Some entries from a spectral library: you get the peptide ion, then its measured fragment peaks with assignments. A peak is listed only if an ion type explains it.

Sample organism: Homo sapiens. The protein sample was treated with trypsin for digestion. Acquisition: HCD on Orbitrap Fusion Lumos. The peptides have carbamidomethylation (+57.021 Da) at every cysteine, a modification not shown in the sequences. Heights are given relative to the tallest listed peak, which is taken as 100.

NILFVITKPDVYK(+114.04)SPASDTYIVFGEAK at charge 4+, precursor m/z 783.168
200.139  100 a2
1397.703  48 y13
228.134  46 b2
650.354  28 y6
1484.733  28 y14
341.219  28 b3
551.286  26 y5
1229.608  24 y11
763.436  20 y7
261.160  18 LF internal
360.229  15 LFV internal
926.501  15 y8
699.354  14 y13(2+)
1101.048  14 y19(2+)
233.165  14 LF-CO internal
404.215  11 y4
219.149  11 FV-CO internal
247.145  10 FV internal
1272.156  10 y22(2+)
230.150  9 TK internal
1300.645  9 y12
1142.581  9 y10
717.359  8 PDVYK(+114.04) internal
742.871  8 y14(2+)
488.289  7 b4
227.175  6 IL internal
218.149  6 y2
1028.547  5 y9+i
1027.551  5 y9
881.472  5 y23(3+)
930.495  4 y24(3+)
Probability correct: 95%

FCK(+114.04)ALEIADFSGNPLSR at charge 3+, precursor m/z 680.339
730.386  100 y7
643.352  73 y6
992.481  60 y9
863.412  51 b6
1063.520  43 y10
877.453  42 y8
472.290  31 y4
1162.550  17 b9
586.335  13 y5
262.151  13 y2
977.498  12 b7+i
734.366  12 b5
235.108  11 FS internal
976.492  11 b7
556.310  11 K(+114.04)ALE internal
175.119  10 y1
432.209  9 b6(2+)
300.154  9 IAD internal
185.128  8 AL internal
308.108  7 b2
Probability correct: 99%

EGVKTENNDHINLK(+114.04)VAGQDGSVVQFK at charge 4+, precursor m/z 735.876
879.456  100 y8
1064.532  72 y10
764.430  67 y7
1135.569  50 y11
732.124  48 precursor-NH3(4+)+2i
521.308  42 y4
731.628  41 precursor-NH3(4+)
853.929  41 b14(2+)
732.858  39 b13(2+)
731.877  39 precursor-NH3(4+)+i
562.753  30 b10(2+)
294.181  28 y2
1234.649  27 y12
676.320  26 b12(2+)
723.858  25 b13-H2O(2+)
731.369  25 precursor-H2O(4+)
422.239  24 y3
930.469  22 b16-NH3(2+)
844.921  20 b14-H2O(2+)
404.229  18 y3-H2O
405.211  17 y3-NH3
620.381  17 y5
187.070  11 b2
Probability correct: 99%